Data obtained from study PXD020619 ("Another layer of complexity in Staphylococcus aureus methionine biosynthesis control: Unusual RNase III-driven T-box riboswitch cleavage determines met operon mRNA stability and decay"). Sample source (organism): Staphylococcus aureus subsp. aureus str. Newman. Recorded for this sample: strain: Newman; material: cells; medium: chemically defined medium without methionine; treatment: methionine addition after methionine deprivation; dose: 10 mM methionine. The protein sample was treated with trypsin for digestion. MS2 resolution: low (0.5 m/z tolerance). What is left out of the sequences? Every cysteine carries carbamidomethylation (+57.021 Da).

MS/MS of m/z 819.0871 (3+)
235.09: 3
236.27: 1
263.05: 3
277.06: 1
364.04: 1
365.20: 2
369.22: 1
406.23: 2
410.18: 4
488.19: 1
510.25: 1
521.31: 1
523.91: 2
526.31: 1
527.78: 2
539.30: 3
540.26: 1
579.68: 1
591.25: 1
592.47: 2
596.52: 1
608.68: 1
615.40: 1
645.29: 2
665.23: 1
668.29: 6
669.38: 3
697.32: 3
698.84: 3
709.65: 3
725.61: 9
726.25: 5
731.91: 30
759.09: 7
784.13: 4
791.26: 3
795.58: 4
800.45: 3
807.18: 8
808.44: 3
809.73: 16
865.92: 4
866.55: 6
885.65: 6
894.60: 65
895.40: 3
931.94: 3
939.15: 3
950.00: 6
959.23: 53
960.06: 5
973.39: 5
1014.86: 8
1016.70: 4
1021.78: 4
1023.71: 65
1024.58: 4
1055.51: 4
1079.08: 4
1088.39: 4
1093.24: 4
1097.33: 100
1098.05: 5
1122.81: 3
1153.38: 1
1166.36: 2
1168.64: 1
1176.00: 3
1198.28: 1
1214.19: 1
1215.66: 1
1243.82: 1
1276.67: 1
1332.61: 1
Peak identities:
- a2, 235.09
- b2, 263.05
- b3, 410.18
- b4, 539.30
- b4 iso1, 540.26
- b5, 668.29
- b5 iso1, 669.38
- y12²⁺, 709.65
- y19³⁺, 731.91
- y13²⁺, 759.09
- y14-H2O²⁺, 800.45
- y14²⁺, 809.73
- y15²⁺, 865.92
- y16²⁺, 894.60
- y17²⁺, 959.23
- y18-H2O²⁺ or y18-NH3²⁺, 1014.86
- y18²⁺, 1023.71
- y19²⁺, 1097.33
Candidates:
* DFFEEGLTVEEIGLDK(+8)LDLEK(+8)	99%
PTMs: a heavy SILAC label on K16 and a heavy SILAC label on K21
Elemental formula: C98[13C]12H171N19[15N]4O39
Calculated mass: 2454.2389 Da
Precursor mass error: +0.3 ppm
Bond coverage: 8 of 20
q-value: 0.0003
From protein: 6-phosphogluconate dehydrogenase, decarboxylating (NWMN_2201, A0A0H3KID5)
Location: 337-357
Taxon: Staphylococcus aureus
Observed mass: 2454.239 Da
Order taken from the database: D1-F2, E10-K21